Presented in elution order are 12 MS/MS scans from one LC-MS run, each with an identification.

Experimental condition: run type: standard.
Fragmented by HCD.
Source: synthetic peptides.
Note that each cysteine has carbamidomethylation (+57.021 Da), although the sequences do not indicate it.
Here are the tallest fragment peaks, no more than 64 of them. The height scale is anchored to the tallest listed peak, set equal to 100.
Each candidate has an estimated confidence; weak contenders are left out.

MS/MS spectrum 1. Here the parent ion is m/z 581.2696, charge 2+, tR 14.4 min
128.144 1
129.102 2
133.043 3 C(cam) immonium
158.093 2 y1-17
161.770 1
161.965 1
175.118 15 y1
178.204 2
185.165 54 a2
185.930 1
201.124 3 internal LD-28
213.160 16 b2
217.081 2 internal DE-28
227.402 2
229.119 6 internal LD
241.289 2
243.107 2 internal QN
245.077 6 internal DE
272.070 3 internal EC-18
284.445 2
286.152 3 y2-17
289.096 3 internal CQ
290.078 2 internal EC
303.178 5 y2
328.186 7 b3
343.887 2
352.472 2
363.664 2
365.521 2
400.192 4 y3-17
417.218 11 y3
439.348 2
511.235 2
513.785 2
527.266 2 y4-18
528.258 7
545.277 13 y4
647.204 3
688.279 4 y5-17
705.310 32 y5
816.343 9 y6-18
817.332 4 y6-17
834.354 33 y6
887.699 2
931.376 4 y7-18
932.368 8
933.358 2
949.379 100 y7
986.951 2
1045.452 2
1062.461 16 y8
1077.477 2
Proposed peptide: VLDECQNQR
Posterior probability: 99%

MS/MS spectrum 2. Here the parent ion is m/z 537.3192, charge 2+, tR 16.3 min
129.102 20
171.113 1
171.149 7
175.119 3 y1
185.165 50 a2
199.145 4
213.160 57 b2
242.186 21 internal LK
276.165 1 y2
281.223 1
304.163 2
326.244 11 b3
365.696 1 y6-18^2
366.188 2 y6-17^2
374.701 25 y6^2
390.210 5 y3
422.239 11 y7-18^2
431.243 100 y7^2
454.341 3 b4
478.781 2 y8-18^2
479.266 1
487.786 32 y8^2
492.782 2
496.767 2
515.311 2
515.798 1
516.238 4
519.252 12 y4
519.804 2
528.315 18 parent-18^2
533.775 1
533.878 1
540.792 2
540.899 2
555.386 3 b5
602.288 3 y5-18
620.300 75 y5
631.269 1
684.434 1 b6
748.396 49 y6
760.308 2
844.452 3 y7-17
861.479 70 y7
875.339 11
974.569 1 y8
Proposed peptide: VILKTENTR
Posterior probability: 99%
Likely co-fragmented peptide: VVDEDPDER/2 at m/z 537.24, with b2 (199.145) | y2 (304.163) | y4 (516.238) | y5 (631.269) | y6 (760.308) | y7 (875.339)

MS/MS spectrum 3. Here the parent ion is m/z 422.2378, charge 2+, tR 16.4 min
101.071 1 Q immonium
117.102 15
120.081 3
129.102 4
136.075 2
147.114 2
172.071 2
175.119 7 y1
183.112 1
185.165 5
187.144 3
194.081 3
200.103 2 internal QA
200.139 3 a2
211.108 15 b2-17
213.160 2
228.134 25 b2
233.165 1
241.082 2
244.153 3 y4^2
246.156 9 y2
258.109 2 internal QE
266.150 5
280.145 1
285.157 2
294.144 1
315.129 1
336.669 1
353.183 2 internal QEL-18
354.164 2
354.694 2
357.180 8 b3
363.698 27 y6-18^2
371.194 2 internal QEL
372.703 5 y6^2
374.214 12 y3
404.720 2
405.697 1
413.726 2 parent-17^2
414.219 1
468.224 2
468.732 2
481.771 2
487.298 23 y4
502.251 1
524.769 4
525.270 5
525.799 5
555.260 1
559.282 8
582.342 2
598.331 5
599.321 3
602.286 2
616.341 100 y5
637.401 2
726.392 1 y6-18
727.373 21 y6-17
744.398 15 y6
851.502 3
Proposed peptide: VQELQAR
Posterior probability: 99%

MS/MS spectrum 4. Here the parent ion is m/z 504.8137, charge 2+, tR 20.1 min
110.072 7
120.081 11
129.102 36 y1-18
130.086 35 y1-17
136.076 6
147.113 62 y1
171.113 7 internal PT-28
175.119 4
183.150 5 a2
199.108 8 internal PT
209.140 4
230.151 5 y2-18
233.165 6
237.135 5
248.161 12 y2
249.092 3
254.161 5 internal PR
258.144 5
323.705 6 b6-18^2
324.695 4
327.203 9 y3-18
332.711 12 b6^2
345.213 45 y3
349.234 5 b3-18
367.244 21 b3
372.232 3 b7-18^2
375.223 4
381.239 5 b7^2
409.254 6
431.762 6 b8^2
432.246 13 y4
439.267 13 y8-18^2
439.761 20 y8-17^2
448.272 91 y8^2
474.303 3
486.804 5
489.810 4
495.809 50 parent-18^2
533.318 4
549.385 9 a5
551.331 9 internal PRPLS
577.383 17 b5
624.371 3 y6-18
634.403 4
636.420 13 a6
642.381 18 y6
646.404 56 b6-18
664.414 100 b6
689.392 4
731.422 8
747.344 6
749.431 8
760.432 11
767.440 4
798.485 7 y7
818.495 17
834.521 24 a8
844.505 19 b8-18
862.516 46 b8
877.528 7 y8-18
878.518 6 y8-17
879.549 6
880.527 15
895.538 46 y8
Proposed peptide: IPRPLSPTK
Posterior probability: 99%

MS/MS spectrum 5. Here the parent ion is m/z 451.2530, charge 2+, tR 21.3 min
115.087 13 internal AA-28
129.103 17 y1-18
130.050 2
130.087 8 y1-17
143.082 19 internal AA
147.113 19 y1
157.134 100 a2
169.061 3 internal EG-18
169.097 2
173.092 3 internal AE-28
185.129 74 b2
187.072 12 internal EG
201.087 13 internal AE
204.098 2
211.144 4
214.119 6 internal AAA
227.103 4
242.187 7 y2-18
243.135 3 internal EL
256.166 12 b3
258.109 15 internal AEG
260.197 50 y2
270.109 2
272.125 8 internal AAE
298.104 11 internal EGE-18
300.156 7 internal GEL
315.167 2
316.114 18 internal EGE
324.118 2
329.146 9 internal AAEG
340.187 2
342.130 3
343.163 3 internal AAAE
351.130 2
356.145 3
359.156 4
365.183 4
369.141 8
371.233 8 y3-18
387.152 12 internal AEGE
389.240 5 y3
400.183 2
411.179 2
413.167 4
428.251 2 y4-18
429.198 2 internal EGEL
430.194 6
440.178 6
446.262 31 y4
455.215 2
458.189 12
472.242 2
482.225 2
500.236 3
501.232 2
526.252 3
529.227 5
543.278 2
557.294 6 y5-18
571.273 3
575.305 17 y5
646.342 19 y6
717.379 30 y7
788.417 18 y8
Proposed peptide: LAAAEGELK
Posterior probability: 99%

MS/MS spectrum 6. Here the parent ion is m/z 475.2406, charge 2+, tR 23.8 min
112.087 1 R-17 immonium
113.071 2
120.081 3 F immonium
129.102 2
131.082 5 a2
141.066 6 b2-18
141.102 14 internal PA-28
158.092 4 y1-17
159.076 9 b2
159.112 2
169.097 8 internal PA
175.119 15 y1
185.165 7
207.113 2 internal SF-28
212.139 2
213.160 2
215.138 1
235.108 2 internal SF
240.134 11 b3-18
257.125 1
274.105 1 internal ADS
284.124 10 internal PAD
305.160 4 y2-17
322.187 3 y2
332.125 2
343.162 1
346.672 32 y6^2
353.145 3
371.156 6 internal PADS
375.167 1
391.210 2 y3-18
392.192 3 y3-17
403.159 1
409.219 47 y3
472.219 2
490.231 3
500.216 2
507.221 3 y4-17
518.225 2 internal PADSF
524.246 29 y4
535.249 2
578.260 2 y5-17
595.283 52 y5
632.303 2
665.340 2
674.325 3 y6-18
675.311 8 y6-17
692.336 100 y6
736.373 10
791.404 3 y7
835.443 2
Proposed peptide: ASVPADSFR
Posterior probability: 99%

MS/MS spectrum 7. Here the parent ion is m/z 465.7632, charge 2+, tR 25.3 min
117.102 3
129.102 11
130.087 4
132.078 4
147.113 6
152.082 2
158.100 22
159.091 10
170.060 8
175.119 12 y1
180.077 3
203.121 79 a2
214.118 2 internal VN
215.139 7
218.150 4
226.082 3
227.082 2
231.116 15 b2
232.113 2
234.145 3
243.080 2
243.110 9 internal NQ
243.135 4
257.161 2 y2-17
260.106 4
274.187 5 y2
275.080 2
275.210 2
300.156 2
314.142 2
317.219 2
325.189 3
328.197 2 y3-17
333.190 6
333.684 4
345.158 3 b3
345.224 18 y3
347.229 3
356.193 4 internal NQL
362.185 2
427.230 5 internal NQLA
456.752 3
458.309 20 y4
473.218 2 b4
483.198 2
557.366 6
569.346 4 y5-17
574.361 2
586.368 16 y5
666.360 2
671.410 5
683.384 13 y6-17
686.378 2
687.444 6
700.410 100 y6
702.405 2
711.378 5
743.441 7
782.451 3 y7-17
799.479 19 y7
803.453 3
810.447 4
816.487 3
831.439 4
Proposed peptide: MVNQLAVR
Posterior probability: 99%

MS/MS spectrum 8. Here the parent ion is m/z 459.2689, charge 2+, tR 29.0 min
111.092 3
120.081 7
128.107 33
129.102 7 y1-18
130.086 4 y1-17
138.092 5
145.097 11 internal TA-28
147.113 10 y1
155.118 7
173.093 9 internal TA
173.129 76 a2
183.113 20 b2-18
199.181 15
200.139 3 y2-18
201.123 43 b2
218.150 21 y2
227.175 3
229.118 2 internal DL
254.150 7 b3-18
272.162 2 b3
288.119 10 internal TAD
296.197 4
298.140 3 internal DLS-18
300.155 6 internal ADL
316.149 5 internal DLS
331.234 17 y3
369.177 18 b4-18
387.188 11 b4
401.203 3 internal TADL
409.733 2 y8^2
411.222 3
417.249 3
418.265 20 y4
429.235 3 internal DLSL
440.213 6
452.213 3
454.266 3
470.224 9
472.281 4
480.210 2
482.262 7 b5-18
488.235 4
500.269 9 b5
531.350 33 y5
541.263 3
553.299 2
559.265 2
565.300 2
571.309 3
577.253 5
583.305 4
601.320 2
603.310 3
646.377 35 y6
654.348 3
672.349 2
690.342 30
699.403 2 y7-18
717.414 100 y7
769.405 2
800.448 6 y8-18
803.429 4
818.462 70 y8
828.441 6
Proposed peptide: VTADLSLAK
Posterior probability: 99%

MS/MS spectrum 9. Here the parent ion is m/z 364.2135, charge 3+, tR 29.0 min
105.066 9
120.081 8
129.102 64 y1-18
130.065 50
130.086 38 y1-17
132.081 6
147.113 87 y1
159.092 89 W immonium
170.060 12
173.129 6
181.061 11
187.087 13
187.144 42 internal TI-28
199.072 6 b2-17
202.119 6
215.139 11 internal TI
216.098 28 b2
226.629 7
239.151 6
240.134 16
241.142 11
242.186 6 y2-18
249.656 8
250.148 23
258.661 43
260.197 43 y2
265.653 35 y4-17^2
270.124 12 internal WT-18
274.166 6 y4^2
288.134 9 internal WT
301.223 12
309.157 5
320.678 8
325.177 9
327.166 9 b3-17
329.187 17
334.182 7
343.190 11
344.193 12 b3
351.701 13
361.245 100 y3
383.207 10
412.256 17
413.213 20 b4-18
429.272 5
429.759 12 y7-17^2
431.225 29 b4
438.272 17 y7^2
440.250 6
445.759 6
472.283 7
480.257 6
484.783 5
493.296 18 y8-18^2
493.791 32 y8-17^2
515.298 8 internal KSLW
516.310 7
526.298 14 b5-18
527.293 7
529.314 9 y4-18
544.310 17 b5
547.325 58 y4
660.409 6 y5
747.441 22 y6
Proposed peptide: SQKSLWTIK
Posterior probability: 99%

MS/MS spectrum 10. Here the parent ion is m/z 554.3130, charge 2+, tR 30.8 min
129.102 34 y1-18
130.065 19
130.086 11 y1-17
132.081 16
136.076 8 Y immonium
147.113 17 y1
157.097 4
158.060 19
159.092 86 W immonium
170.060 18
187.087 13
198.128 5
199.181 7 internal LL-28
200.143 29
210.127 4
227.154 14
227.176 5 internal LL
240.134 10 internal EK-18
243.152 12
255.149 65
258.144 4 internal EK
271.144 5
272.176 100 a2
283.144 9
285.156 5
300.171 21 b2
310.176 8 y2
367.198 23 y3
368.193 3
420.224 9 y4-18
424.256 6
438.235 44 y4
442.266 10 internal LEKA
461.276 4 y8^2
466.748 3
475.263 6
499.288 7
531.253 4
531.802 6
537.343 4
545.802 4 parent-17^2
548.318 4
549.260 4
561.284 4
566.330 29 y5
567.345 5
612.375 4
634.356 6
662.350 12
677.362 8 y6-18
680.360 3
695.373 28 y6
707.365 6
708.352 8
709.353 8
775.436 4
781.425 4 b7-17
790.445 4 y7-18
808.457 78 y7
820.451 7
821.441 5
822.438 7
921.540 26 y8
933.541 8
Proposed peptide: WLLEKAGYK
Posterior probability: 99%

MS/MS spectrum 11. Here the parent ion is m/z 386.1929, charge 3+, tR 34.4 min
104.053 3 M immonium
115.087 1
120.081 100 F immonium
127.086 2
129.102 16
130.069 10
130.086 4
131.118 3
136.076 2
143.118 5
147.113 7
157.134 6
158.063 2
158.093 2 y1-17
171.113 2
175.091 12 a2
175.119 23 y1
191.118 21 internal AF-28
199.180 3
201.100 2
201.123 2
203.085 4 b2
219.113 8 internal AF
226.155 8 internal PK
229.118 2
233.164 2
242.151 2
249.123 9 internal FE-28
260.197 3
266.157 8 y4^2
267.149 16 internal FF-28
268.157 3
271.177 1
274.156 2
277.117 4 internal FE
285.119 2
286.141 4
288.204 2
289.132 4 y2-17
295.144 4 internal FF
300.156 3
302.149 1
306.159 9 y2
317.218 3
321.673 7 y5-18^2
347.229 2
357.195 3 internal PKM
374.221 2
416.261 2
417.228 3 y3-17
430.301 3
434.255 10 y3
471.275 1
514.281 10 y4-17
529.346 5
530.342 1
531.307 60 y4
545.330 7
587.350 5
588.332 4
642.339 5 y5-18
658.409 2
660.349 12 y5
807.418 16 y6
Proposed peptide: MAFFEPKMR
Posterior probability: 99%

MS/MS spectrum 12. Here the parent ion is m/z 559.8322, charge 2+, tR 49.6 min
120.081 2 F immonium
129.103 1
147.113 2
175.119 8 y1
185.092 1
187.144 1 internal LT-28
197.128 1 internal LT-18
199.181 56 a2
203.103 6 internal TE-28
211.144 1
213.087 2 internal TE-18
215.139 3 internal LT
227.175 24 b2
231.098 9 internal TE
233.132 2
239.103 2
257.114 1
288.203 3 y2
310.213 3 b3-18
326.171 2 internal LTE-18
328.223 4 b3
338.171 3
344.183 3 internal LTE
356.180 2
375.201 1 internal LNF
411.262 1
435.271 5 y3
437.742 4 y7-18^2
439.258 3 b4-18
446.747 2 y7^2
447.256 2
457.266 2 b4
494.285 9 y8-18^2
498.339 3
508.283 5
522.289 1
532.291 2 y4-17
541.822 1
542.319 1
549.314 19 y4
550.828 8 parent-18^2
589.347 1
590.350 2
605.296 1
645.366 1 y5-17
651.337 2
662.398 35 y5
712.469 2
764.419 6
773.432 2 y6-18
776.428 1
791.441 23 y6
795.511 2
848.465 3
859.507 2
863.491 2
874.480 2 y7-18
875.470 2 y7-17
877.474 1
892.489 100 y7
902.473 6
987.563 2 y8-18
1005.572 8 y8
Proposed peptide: LLTELNFLR
Posterior probability: 99%